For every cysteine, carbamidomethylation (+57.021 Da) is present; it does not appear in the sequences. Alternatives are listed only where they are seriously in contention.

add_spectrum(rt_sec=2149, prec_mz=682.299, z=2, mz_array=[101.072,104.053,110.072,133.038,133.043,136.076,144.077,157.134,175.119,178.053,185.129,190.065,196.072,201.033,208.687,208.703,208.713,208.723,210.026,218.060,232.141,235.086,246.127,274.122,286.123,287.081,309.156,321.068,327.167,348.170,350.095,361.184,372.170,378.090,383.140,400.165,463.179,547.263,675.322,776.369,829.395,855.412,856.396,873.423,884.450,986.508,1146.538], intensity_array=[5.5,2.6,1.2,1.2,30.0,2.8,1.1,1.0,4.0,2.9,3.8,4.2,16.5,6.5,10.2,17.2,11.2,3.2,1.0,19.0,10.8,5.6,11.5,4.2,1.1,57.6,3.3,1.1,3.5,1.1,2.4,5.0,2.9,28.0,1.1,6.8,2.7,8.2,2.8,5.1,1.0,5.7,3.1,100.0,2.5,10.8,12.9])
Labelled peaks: [(175.12, "y1 +R"), (232.14, "y2 +G"), (361.18, "y3 +E"), (547.26, "y4 +W"), (675.32, "y5 +Q"), (776.37, "y6 +T"), (873.42, "y7 +P"), (986.51, "y8 +L"), (1146.54, "y9 +C"), (218.06, "b2 +GC"), (378.09, "b3 +C"), (855.41, "y7-H2O"), (856.40, "y7-NH3"), (190.07, "a2"), (350.10, "a3"), (246.13, "int. CL-CO"), (274.12, "int. CL"), (309.16, "int. PTQ-H2O"), (321.07, "int. CC"), (327.17, "int. PTQ"), (101.07, "imm(Q)"), (133.04, "imm(C(cam))")]
Leading candidate: GCCLPTQWEGR
P(correct): 0.99
Modified residues: only the fixed ones
Molecular formula: C56H86N18O18S2
Calculated mass: 1362.5809 Da
Bonds covered: 9 of 10
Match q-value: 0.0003
Precursor neutral mass: 1362.583 Da

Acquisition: The biological source of the sample is Macrostomum lignano. The sample: strain: DV1; material: tail tissue; extract: deglycosylated. Digestion enzyme: trypsin. The spectra come from Q Exactive, and fragmentation was by HCD.